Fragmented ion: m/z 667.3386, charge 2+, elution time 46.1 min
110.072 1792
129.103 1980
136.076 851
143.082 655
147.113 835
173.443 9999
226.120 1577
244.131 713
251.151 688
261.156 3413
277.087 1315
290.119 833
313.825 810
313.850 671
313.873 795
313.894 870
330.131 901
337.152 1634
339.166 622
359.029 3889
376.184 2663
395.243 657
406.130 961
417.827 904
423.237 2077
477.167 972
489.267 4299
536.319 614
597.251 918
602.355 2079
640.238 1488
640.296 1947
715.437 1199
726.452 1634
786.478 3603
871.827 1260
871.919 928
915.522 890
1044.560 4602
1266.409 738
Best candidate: AAM(+15.99)EEALILDNK
Match probability: 0.99
Alternatives: none
Modifications: oxidation on M3
Calculated mass: 1332.6595 Da
Share of listed intensity explained: 46%
Bonds covered: 10 of 11
Protein's organism: Homo sapiens
Precursor neutral mass: 1332.663 Da
Order taken from the database: none
Fragment ions:
129.103  y1-H2O
143.082  b2
147.113  y1
226.120  b3-CH4SO
244.131  y2-NH3
261.156  y2
290.119  b3
330.131  int(EEA)
376.184  y3
406.130  int(M(+15.99)EE)
477.167  int(AM(+15.99)EE)
489.267  y4
602.355  y5
715.437  y6
786.478  y7
915.522  y8
1044.560  y9

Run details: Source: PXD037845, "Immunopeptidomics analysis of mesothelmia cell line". The sample was sourced from Homo sapiens. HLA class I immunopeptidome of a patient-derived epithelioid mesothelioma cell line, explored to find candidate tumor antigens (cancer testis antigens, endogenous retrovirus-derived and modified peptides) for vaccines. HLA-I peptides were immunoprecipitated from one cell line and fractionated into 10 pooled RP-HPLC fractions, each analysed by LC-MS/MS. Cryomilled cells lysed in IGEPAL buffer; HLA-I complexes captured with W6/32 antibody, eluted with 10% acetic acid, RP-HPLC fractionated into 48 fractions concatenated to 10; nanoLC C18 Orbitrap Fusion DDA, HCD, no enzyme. A protease was not used on the sample before the peptides were measured. Spectra from Orbitrap Fusion.